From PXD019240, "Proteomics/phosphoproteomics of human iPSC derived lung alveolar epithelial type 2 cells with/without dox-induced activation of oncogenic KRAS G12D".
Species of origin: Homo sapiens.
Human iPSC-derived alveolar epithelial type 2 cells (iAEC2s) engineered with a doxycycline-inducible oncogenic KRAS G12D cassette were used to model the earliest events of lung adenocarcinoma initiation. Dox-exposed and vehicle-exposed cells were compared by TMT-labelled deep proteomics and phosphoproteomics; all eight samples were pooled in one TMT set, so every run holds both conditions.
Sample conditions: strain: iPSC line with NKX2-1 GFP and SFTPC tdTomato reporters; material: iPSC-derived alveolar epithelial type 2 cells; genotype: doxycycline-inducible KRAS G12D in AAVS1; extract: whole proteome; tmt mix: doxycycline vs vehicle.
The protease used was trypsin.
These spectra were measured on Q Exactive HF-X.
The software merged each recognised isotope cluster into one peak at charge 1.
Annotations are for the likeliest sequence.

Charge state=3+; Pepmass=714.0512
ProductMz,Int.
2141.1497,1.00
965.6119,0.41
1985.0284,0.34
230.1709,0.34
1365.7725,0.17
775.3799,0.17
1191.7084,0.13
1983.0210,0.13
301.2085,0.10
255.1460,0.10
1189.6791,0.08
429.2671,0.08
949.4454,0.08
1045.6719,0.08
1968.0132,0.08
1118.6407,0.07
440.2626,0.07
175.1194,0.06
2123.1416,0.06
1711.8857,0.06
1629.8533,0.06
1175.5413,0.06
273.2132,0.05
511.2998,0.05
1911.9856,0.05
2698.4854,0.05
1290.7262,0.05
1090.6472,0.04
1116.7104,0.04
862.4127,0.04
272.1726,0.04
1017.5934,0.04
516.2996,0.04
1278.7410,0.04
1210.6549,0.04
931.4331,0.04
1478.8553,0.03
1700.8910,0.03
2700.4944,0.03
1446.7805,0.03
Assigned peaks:
175.1194	y1
272.1726	y2
440.2626	y4
511.2998	y5
965.6119	y7
1191.7084	y9
1278.7410	y10
1365.7725	y11
1711.8857	y15
301.2085	b1
429.2671	b2
516.2996	b3
775.3799	b6
862.4127	b7
949.4454	b8
1175.5413	b10
1629.8533	b12
1700.8910	b13
255.1460	y2-17
931.4331	b8-18
273.2132	a1
230.1709	whole tag
Call: (tmt)-AQSGSDSSPEPK(tmt)APAPR
How sure: 99%
Alternatives: -
Modified residues: a TMT 6/10/11-plex tag on the N-terminus and a TMT 6/10/11-plex tag on K12 | Molecular formula: C85[13C]8H152N24[15N]2O31 | Theoretical neutral mass: 2139.1326 Da | Species: Homo sapiens | Observed mass: 2139.132 Da